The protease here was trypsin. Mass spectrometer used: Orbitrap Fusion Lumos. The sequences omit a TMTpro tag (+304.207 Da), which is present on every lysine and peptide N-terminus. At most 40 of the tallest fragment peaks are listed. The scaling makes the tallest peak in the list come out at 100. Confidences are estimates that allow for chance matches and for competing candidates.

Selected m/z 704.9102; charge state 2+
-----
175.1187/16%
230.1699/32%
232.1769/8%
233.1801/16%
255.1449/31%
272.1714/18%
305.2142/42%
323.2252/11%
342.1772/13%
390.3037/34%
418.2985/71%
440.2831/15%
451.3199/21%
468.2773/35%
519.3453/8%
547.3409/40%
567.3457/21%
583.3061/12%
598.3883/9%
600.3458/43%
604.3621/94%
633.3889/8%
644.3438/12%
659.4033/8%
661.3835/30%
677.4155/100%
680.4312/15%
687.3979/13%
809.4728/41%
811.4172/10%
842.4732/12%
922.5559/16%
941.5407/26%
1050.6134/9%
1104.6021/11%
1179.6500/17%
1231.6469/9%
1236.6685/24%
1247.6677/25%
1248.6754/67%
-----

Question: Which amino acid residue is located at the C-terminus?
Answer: R = arginine.

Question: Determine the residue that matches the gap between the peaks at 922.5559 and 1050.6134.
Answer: A gap of 128.0575 fits glutamine (Q), residue mass 128.0586.

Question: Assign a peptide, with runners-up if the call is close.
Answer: YVLELQSPR
Conf.: 99%
Other candidates: none

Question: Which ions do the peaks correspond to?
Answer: 175.1187 y1, 255.1449 y2-NH3, 272.1714 y2, 305.2142 intact tag, 342.1772 y3-NH3, 440.2831 a1, 468.2773 b1, 567.3457 b2, 600.3458 y5, 680.4312 b3, 809.4728 b4, 842.4732 y7, 922.5559 b5, 941.5407 y8, 1050.6134 b6